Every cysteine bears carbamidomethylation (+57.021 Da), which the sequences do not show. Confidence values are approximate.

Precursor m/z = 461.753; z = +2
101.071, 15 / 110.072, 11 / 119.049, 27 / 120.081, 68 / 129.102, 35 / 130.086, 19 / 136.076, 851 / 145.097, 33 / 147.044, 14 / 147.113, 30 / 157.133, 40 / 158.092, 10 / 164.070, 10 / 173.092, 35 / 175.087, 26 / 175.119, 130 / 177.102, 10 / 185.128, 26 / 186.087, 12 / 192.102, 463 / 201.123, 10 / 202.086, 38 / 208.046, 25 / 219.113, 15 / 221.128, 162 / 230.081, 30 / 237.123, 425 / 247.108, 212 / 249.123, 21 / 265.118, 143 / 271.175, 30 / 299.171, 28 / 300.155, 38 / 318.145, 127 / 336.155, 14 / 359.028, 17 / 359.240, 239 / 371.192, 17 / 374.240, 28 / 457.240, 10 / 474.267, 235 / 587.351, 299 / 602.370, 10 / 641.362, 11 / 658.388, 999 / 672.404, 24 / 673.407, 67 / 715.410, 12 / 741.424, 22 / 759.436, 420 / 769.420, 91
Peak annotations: 658.39 y6 | 136.08 Y immonium | 237.12 a2 | 759.44 y7 | 587.35 y5 | 359.24 y3 | 474.27 y4 | 247.11 b2-H2O | 265.12 b2 | 175.12 y1 | 318.15 b3-H2O | 157.13 internal-AL-CO | 300.16 internal-ALD | 173.09 internal-TA | 145.10 internal-TA-CO | 271.18 y2-NH3 | 185.13 internal-AL | 741.42 y7-H2O | 371.19 internal-ALDA | 336.16 b3 | 641.36 y6-NH3 | 158.09 y1-NH3 | 457.24 y4-NH3
Hits:
* YTALDALR (confidence 0.99)
Modified residues: none; Molecular formula: C41H67N11O13; Calculated monoisotopic mass: 921.4920 Da; Share of listed intensity explained: 77%; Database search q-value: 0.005; Neutral mass: 921.491 Da; Order not shown by the fragments: A6-L7

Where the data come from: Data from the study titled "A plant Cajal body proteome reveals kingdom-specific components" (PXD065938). Species of origin: Nicotiana benthamiana. The sample: material: leaf; extract: streptavidin-enriched biotinylated proteins; treatment: biotin labelling; method: Q Exactive HF, top7; pooled peak list. Peptides were generated by digestion with trypsin. Fragment peaks have been charge-reduced to 1+ wherever their charge could be determined.